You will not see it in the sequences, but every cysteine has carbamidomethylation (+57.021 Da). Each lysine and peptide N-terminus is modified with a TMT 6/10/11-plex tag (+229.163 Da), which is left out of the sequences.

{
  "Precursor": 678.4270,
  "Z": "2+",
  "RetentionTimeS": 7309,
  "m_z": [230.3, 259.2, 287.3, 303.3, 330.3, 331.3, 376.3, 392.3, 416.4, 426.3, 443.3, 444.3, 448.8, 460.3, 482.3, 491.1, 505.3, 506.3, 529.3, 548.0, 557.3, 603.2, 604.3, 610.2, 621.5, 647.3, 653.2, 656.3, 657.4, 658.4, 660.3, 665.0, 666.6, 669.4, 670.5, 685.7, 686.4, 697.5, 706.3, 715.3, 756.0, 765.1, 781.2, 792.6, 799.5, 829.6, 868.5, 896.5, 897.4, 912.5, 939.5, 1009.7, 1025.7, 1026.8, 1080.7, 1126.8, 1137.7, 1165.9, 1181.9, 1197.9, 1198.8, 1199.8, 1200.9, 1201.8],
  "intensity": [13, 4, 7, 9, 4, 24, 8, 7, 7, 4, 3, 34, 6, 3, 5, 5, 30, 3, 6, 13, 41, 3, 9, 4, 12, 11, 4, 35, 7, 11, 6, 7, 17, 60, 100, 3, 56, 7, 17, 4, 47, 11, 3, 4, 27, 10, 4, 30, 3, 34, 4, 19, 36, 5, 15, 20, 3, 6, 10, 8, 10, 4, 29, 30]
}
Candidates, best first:
#1 TLLEPLLATR: 0.99
Formula: C59[13C]4H111N14[15N]O17; Precursor error: +0.6 ppm; Matched intensity: 56%; Bonds covered: 9 of 9; From protein: DNA polymerase phi (PAPYR_5822, A0ABQ8UJM9); Position in protein: 1041-1050; Termini: one end was not made by the enzyme
Assignments:
y2-NH3+: 259.2
y5++: 287.3
a1+: 303.3
y3-NH3+: 330.3
b1+: 331.3
a2+: 416.4
b2-H2O+: 426.3
y4-NH3+: 443.3
b2+: 444.3
y4+: 460.3
a3+: 529.3
b3+: 557.3
a4+: 658.4
prec-H2O++: 669.4
y6+: 670.5
b4+: 686.4
y7+: 799.5
b6+: 896.5
b6+ isotope: 897.4
y8+: 912.5
b7+: 1009.7
y9+: 1025.7
y9+ isotope: 1026.8
b8+: 1080.7
b9+: 1181.9

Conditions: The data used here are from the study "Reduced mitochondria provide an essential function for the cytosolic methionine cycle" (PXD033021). The sample analysed here came from Paratrimastix pyriformis. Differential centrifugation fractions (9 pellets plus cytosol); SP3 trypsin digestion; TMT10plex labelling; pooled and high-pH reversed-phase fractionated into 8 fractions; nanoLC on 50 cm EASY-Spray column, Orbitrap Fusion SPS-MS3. Experimental condition: material: cells; tmt channels: differential centrifugation subcellular fractions (LOPIT). The peptides come from proteins digested with trypsin. Measured on Orbitrap Fusion (CID). Fragment tolerance: 0.5 m/z.